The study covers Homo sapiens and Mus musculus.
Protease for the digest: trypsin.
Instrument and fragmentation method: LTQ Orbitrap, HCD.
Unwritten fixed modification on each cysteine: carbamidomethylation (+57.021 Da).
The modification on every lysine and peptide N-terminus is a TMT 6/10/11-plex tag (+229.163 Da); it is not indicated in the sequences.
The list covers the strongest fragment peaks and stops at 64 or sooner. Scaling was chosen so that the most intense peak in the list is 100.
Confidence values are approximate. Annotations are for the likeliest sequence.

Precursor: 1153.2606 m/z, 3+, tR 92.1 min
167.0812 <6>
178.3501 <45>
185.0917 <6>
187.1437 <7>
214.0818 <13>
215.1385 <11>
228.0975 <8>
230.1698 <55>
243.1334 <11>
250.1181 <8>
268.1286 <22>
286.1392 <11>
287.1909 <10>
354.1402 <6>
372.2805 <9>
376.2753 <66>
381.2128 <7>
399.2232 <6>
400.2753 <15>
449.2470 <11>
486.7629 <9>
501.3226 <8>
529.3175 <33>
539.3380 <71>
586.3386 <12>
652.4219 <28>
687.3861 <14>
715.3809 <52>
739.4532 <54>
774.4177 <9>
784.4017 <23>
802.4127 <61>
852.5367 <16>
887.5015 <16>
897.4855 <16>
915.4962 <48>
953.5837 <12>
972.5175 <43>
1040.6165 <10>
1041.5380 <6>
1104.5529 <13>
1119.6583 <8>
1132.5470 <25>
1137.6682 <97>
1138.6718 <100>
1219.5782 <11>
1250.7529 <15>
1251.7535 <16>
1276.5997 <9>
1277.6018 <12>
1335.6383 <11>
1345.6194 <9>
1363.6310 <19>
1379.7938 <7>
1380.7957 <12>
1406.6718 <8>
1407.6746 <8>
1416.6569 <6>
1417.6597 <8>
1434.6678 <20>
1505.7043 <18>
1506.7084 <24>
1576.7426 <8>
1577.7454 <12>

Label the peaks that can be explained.
376.2753 (y1 +K), 539.3380 (y2 +Y), 652.4219 (y3 +L), 739.4532 (y4 +S), 852.5367 (y5 +L), 953.5837 (y6 +T), 1040.6165 (y7 +S), 1137.6682 (y8 +P), 1250.7529 (y9 +L), 1379.7938 (y10 +E), 287.1909 (b1 +G), 400.2753 (b2 +L), 529.3175 (b3 +E), 586.3386 (b4 +G), 715.3809 (b5 +E), 802.4127 (b6 +S), 915.4962 (b7 +L), 972.5175 (b8 +G), 1132.5470 (b9 +C), 1219.5782 (b10 +S), 1276.5997 (b11 +G), 1363.6310 (b12 +S), 1434.6678 (b13 +A), 1505.7043 (b14 +A), 1576.7426 (b15 +A), 1119.6583 (y8-H2O), 784.4017 (b6-H2O), 897.4855 (b7-H2O), 1345.6194 (b12-H2O), 1416.6569 (b13-H2O), 372.2805 (a2), 501.3226 (a3), 687.3861 (a5), 774.4177 (a6), 887.5015 (a7), 1104.5529 (a9), 1335.6383 (a12), 1406.6718 (a13), 167.0812 (int PS-H2O), 185.0917 (int PS), 187.1437 (int TL-CO), 215.1385 (int TL), 243.1334 (int LE), 268.1286 (int PST-H2O), 286.1392 (int PST), 399.2232 (int LPST), 230.1698 (whole tag), 1138.6718 (y8 13C), 1251.7535 (y9 13C), 1277.6018 (b11 13C), 1380.7957 (y10 13C), 1407.6746 (a13 13C), 1417.6597 (b13-H2O 13C), 1506.7084 (b14 13C), 1577.7454 (b15 13C)

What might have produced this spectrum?
GLEGESLGCSGSAAAGSSGTLELPSTLSLYK
Probability: 0.99